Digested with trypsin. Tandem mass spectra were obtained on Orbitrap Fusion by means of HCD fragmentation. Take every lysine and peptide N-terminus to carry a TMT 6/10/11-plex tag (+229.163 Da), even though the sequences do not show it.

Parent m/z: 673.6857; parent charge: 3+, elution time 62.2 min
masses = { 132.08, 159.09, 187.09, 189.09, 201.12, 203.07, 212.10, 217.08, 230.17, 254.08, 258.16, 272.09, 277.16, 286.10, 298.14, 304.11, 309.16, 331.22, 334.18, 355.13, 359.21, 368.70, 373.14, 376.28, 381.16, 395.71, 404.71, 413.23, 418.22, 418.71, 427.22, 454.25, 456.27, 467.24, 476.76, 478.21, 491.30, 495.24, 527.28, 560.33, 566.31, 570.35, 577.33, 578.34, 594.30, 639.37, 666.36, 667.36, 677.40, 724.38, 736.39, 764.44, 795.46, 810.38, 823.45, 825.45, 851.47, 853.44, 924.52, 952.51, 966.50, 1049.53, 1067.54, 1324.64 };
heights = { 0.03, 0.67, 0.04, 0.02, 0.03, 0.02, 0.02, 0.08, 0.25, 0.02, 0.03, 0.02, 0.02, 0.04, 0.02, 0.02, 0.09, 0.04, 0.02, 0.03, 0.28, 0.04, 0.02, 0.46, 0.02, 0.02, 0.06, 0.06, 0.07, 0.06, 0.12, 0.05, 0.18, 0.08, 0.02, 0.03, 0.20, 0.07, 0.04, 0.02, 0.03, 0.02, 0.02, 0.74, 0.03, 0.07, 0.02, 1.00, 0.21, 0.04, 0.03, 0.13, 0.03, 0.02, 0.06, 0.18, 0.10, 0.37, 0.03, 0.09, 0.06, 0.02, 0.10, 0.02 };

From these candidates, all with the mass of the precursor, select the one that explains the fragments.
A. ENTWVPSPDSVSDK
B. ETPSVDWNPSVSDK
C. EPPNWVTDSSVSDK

(C)

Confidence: confident
Peak labels: 667.36: b4; 578.34: y3; 159.09: imm. W; 376.28: y1; 853.44: b5; 359.21: b1; 230.17: tag ion; 677.40: y4; 491.30: y2; 456.27: b2; 825.45: a5; 764.44: y5; 1067.54: y8; 851.47: y6; 309.16: int(PPN); 952.51: b6; 217.08: int(TD); 639.37: a4; 495.24: int(PPNW); 966.50: y7; 331.22: a1; 286.10: int(TDS-H2O); 594.30: int(PPNWV); 201.12: int(VT); 924.52: a6; 189.09: int(TD-CO); 560.33: y3-H2O; 304.11: int(TDS); 1049.53: y8-H2O; 212.10: int(PN); 203.07: int(DS); 1324.64: b10-H2O